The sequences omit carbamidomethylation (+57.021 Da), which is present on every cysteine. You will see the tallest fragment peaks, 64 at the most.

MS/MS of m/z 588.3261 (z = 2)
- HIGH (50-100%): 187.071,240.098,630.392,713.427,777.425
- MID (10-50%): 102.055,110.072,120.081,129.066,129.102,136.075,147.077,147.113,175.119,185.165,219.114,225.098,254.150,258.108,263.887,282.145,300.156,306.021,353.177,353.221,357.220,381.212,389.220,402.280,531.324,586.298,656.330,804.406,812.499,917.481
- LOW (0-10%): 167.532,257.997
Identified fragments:
- 147.113: y1
- 402.280: y3
- 531.324: y4
- 630.392: y5
- 777.425: y6
- 389.220: y6^2
- 187.071: b2
- 300.156: b3
- 129.102: y1-H2O
- 713.427: y6-CH4SO
- 357.220: y6-CH4SO^2
- 812.499: y7-CH4SO
- 282.145: b3-H2O
- 381.212: b4-H2O
- 102.055: a1
ID: EGLVM[Oxidation]VEVRK
Match confidence: 99%
Modified residues: oxidation on M5
Formula: C50H90N14O16S
Error: -0.3 ppm
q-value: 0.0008
Source protein: Staphylococcal nuclease domain-containing protein 1 (SND1, Q7KZF4)
Position in protein: 858-867
Residues the ladder does not order: E1-G2, V8-R9

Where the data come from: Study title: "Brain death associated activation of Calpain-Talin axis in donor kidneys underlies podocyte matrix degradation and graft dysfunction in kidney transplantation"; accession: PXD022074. The sample derives from Homo sapiens. Sample details: run type: fraction series; material: kidney cortex biopsy, pooled; fraction: gel slice 07. Proteolysis: trypsin. Tandem mass spectra were obtained on Q Exactive HF.